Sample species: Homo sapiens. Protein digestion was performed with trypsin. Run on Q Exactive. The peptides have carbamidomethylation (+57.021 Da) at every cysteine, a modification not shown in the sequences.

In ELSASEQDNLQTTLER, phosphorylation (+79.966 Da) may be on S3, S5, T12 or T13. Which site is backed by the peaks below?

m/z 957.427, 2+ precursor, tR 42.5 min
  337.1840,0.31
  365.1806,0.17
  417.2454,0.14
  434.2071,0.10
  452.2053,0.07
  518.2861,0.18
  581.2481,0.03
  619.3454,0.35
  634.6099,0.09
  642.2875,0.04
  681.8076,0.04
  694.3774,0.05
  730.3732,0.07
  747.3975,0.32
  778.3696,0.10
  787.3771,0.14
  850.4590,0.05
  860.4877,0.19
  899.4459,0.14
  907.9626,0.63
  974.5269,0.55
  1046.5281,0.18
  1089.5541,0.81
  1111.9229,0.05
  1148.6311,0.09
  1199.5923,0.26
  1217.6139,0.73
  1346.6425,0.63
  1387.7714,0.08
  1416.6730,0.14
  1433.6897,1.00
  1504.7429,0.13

Modification at S3 explains y12 at 1433.6897 and y13 at 1504.7429; modification at S5 does not. S3 accounts for y9 at 1089.5541, y10 at 1217.6139 and y12 at 1433.6897, which T12 cannot do. y9 at 1089.5541, y10 at 1217.6139 and y12 at 1433.6897 can be matched with the modification on S3, but not with it on T13. It sits on S3: ELS(ph)ASEQDNLQTTLER.

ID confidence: firm
Interpreted peaks: y3 at 417.2454 | y4 at 518.2861 | y5 at 619.3454 | y6-NH3 at 730.3732 | y6 at 747.3975 | y14-H3PO4^2+ at 787.3771 | y7 at 860.4877 | y8 at 974.5269 | y9 at 1089.5541 | y10-H2O at 1199.5923 | y10 at 1217.6139 | y11 at 1346.6425 | y12-NH3 at 1416.6730 | y12 at 1433.6897 | y13 at 1504.7429